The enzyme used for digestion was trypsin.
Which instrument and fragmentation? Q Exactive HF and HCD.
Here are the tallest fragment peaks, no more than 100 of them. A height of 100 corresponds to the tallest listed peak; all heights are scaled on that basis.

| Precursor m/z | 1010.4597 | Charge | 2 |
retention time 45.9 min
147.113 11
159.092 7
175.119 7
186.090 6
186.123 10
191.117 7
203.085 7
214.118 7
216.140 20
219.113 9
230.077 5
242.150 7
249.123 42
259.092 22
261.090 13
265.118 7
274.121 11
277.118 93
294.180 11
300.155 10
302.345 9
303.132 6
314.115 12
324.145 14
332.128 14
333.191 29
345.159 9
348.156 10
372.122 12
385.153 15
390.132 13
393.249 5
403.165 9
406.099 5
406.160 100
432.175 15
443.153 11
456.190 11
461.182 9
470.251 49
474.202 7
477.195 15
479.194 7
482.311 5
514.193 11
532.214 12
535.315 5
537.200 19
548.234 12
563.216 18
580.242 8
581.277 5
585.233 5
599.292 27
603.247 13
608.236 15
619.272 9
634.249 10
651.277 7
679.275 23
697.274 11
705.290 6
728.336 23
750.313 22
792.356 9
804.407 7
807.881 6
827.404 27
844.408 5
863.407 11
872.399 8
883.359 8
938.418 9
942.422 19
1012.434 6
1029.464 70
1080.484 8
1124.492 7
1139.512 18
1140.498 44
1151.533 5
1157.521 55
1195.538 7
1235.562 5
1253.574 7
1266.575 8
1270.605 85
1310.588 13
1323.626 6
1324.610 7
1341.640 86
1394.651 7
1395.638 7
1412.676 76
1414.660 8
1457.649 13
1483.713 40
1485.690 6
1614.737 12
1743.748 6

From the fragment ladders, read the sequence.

Since the precursor at m/z 1010.4597 has charge 2+, its neutral mass is 2018.905 Da.

Series: y; read from: C-terminus; start: water plus a proton (19.018):
y1 147.113: +128.095 = K
y2 333.191: +186.078 = W
y3 470.251: +137.060 = H
y4 599.292: +129.041 = E
y5 728.336: +129.044 = E
y6 827.404: +99.068 = V
y7 942.422: +115.018 = D
y8 1029.464: +87.042 = S
y9 1157.521: +128.057 = Q
y10 1270.605: +113.084 = L/I
y11 1341.640: +71.035 = A
y12 1412.676: +71.036 = A
y13 1483.713: +71.037 = A
From the final y ion to the whole peptide (MH+): 536.20 = a stretch that the mass alone does not identify

Start at 1.007 (a proton) and follow the b series from the N-terminus:
b2 277.118: +276.111 = a mass that would fit E + F
b3 406.160: +129.042 = E
b4 537.200: +131.040 = M
b5 608.236: +71.036 = A
b6 679.275: +71.039 = A
b7 750.313: +71.038 = A

Sequence with mass gaps: [gap 276.111]EMAAALQSDVEEHWK. Mass does not tell L from I, so L stands for either.

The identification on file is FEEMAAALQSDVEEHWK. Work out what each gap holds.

- FE: calculated 276.111, observed 276.111
Peptide mass: 2018.904 Da (calculated).

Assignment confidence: very strong, 99%
Fragment annotation:
* 406.160 = b3
* 277.118 = b2
* 1341.640 = y11
* 1270.605 = y10
* 1412.676 = y12
* 1029.464 = y8
* 1157.521 = y9
* 470.251 = y3
* 1140.498 = y9-NH3
* 249.123 = a2
* 1483.713 = y13
* 333.191 = y2
* 827.404 = y6
* 599.292 = y4
* 679.275 = b6
* 728.336 = y5
* 750.313 = b7
* 259.092 = int. EE
* 942.422 = y7
* 537.200 = b4
* 1139.512 = y9-H2O
* 608.236 = b5
* 332.128 = int. EMA
* 324.145 = int. HW
* 261.090 = int. EM
* 390.132 = int. EEM
* 372.122 = int. EEM-H2O
* 314.115 = int. EMA-H2O
* 274.121 = int. MAA
* 147.113 = y1
* 345.159 = int. MAAA
* 403.165 = int. EMAA
* 872.399 = y15²⁺
* 580.242 = a5
* 214.118 = int. AAA
* 1324.610 = y11-NH3
* 1253.574 = y10-NH3
* 159.092 = immonium W
* 203.085 = int. MA
* 242.150 = int. LQ
* 651.277 = a6
* 807.881 = y14²⁺
* 1323.626 = y11-H2O
* 1012.434 = y8-NH3
* 581.277 = y4-H2O